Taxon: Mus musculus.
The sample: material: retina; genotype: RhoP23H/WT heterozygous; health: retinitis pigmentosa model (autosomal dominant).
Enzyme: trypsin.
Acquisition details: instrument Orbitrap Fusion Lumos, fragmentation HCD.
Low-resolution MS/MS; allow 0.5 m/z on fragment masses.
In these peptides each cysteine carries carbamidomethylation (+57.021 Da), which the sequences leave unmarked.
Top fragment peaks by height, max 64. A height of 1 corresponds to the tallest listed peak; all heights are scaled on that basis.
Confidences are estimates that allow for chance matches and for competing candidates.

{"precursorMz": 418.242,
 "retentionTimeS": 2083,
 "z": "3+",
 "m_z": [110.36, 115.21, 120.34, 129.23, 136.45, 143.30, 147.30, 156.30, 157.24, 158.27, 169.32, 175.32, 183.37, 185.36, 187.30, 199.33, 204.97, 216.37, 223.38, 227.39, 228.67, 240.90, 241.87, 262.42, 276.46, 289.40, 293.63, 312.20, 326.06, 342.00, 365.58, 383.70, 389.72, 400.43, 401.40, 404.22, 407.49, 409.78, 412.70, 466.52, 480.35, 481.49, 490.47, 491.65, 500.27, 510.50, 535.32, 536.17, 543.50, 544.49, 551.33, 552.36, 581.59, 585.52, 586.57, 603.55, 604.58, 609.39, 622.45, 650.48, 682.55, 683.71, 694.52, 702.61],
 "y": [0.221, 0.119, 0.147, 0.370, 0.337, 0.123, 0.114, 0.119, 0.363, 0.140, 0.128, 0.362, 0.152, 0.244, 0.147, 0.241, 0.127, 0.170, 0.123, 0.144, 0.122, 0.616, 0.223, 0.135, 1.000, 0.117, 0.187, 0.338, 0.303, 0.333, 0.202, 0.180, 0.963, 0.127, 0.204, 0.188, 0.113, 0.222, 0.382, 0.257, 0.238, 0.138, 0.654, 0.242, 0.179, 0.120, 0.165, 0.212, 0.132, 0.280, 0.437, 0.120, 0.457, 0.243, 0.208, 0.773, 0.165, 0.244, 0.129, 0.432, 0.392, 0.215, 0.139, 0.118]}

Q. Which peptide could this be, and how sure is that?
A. RAHDAVLTLTR [0.99]

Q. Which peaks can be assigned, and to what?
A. 110.36 = immonium H, 129.23 = a1, 157.24 = y1-18, 175.32 = y1, 183.37 = b3(2+), 240.90 = b4(2+), 276.46 = b5(2+) or y2, 326.06 = b6(2+), 412.70 = parent-18(3+), 480.35 = b4, 490.47 = y4, 491.65 = y4+i, 551.33 = b5, 552.36 = b5+i, 603.55 = y5, 604.58 = y5+i, 650.48 = b6, 702.61 = y6

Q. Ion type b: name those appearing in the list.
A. b3, b4, b5 and b6.

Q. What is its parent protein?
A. Retinal guanylyl cyclase 1 (Gucy2e, P52785), residues 306 to 316.

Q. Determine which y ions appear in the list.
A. y1, y4, y5 and y6.

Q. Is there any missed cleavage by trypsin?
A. The enzyme failed to cut after R1, giving a count of 1.